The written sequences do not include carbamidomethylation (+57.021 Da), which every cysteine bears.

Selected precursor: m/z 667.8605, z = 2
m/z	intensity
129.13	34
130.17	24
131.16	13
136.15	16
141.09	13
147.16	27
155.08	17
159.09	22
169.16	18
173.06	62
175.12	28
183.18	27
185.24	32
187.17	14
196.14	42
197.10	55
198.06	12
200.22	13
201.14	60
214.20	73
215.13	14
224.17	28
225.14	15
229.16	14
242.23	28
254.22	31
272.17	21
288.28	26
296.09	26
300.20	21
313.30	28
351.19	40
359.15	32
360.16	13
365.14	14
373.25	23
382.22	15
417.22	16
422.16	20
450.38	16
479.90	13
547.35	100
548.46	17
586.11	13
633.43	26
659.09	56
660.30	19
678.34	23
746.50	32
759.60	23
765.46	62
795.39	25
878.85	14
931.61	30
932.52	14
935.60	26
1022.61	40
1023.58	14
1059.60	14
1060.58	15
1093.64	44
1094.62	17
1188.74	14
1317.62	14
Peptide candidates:
#1 QLASGLSMPVGFK 99%
Bonds covered: 9 of 12; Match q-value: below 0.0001; Source protein: Phospho-2-dehydro-3-deoxyheptonate aldolase (MSMEI_2729, I7G0N8); Protein positions: 181-193; Species: Mycolicibacterium smegmatis; Measured neutral mass: 1333.706 Da
Peaks accounted for: y1 = 147.16; y3 = 351.19; y4 = 450.38; y5 = 547.35; y6 = 678.34; y7 = 765.46; y9 = 935.60; y10 = 1022.61; y11 = 1093.64; b2 = 242.23; b3 = 313.30; y1-H2O = 129.13; b2-H2O = 224.17; b4-H2O = 382.22; a2 = 214.20; b12 or y12-H2O = 1188.74; precursor-H2O 2+ = 659.09; y5 13C = 548.46; y11 13C = 1094.62

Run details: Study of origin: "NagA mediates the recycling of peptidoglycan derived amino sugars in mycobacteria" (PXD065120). Species sampled: Mycolicibacterium smegmatis. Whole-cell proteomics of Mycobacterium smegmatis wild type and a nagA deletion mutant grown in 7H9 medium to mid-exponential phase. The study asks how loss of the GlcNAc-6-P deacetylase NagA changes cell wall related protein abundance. The sample: material: whole cells; medium: Middlebrook 7H9; time: mid-exponential phase (OD600 0.8); genotype: wild type. Proteins were subjected to digestion with trypsin. Data were collected on Orbitrap Fusion. Fragment tolerance: 0.5 m/z.